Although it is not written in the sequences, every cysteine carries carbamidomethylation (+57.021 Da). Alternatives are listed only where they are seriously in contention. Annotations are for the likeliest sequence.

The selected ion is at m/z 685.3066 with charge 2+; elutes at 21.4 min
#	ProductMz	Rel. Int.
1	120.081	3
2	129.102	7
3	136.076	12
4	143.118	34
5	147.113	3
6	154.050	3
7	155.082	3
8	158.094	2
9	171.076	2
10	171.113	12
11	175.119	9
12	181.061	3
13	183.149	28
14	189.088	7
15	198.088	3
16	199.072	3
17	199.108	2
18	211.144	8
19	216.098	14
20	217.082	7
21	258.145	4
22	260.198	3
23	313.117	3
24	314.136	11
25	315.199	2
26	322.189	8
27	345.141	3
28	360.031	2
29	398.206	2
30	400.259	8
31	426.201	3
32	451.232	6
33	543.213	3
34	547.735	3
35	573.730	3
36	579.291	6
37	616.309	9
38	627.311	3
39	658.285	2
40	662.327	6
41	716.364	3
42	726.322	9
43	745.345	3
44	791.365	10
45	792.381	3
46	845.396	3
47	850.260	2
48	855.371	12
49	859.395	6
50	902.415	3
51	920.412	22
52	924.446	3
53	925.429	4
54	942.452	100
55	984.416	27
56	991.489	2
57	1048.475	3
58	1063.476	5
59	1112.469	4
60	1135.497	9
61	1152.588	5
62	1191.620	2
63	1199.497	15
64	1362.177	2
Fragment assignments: 120.081 = immonium F, 143.118 = a2, 158.094 = y1-NH3, 171.113 = b2, 175.119 = y1, 258.145 = b3, 322.189 = y2, 345.141 = internal SQE, 451.232 = y3, 547.735 = y8-H2O++, 579.291 = y4, 662.327 = y5-CH4SO, 726.322 = y5, 791.365 = y6-CH4SO, 855.371 = y6, 920.412 = y7-CH4SO, 984.416 = y7, 1048.475 = y8-CH4SO, 1112.469 = y8, 1135.497 = y9-CH4SO, 1199.497 = y9
Putative IDs: {"GISQEQ(+0.98)M(+15.99)QEFR": "99%"}
Modifications: deamidation on Q6 and oxidation on M7 | Molecular formula: C56H88N16O22S | Monoisotopic mass: 1368.5980 Da | Precursor mass error: +0.5 ppm | Explained intensity: 40% | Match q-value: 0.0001 | Source protein: Alpha-actinin-4 (ACTN4, O43707) | Position in protein: 761-771 | Organism: Homo sapiens | Precursor neutral mass: 1368.599 Da | Residues the ladder does not order: G1-I2

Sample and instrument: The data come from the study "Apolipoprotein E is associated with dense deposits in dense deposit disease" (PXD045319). Sample from Homo sapiens. Experimental condition: material: laser-microdissected glomeruli (FFPE kidney biopsy). Digestion enzyme: trypsin.